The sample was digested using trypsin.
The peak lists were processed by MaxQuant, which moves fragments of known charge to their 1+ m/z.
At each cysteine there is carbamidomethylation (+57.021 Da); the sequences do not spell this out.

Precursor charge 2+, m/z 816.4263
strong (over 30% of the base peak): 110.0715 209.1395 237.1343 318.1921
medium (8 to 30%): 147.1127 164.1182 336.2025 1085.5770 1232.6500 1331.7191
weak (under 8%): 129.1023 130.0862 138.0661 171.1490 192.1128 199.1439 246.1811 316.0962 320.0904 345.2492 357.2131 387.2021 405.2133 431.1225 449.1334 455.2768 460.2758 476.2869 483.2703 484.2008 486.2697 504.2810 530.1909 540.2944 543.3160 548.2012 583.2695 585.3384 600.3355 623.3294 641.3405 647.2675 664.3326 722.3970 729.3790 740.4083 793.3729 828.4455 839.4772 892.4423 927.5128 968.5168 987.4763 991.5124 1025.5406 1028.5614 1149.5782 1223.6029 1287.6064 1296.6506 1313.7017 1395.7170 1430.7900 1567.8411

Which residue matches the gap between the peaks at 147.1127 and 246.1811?
The gap is 99.0684, which matches valine (V), residue mass 99.0684.

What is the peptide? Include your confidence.
HVVFGTVVEGM[+15.9949]DVVK (almost certain)

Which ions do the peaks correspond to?
  110.0715 imm. H
  129.1023 y1-H2O
  130.0862 y1-NH3
  147.1127 y1
  171.1490 VV-CO internal
  199.1439 VV internal
  209.1395 a2
  237.1343 b2
  246.1811 y2
  318.1921 b3-H2O
  320.0904 GM[+15.9949]D internal
  336.2025 b3
  345.2492 y3
  357.2131 GTVV internal
  405.2133 VFGT internal
  449.1334 EGM[+15.9949]D internal
  455.2768 a4
  460.2758 y4
  483.2703 b4
  540.2944 b5
  543.3160 y5-CH4SO
  600.3355 y6-CH4SO
  623.3294 b6-H2O
  641.3405 b6
  664.3326 y6
  722.3970 b7-H2O
  729.3790 y7-CH4SO
  740.4083 b7
  793.3729 y7
  828.4455 y8-CH4SO
  839.4772 b8
  892.4423 y8
  927.5128 y9-CH4SO
  968.5168 b9
  991.5124 y9
  1025.5406 b10
  1028.5614 y10-CH4SO
  1085.5770 y11-CH4SO
  1149.5782 y11
  1223.6029 b12-CH4SO
  1232.6500 y12-CH4SO
  1287.6064 b12
  1296.6506 y12
  1331.7191 y13-CH4SO
  1395.7170 y13
  1430.7900 y14-CH4SO

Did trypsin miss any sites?
Zero.

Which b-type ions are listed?
b2, b3, b4, b5, b6, b7, b8, b9, b10 and b12.